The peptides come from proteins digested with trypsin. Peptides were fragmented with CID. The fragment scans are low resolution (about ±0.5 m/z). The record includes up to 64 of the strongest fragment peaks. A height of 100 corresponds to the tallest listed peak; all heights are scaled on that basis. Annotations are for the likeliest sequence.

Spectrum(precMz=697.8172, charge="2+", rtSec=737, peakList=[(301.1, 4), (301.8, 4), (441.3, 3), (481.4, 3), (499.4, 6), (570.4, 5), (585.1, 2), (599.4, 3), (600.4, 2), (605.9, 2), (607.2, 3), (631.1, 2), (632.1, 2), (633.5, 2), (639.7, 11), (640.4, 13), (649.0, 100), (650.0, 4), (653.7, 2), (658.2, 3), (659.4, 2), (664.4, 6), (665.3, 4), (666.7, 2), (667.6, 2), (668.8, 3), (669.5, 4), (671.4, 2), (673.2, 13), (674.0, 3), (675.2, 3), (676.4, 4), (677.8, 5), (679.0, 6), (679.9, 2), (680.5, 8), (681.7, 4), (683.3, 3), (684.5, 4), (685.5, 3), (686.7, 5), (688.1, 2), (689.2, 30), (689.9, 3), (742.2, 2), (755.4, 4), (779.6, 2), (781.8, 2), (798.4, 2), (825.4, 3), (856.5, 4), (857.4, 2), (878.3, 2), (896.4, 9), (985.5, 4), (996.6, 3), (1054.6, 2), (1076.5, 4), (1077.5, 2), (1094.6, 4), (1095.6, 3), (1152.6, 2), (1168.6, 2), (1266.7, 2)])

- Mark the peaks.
  301.1 y3 +PGK, 499.4 y5 +PT, 570.4 y6 +A, 755.4 y9 +GGA, 856.5 y10 +T, 985.5 y11 +E, 1152.6 y12 +S[+79.9663], 640.4 b5, 825.4 b8 +GGA, 896.4 b9 +A, 1094.6 b11 +PT, 481.4 y5-H2O, 1054.6 y12-H3PO4, 1168.6 y13-H3PO4, 441.3 b4-H3PO4, 599.4 b6-H3PO4, 798.4 b9-H3PO4, 878.3 b9-H2O, 996.6 b11-H3PO4, 1076.5 b11-H2O, 649.0 precursor-H3PO4(2+), 689.2 precursor-H2O(2+), 857.4 y10 13C, 1095.6 b11 13C

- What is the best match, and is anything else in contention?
  KNS[+79.9663]ETGGAAPTPGK (confident, 98%)

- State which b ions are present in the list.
  b5, b8, b9 and b11.

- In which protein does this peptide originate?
  SH2 domain-containing adapter protein E (She, Q8BSD5), residues 62 to 75.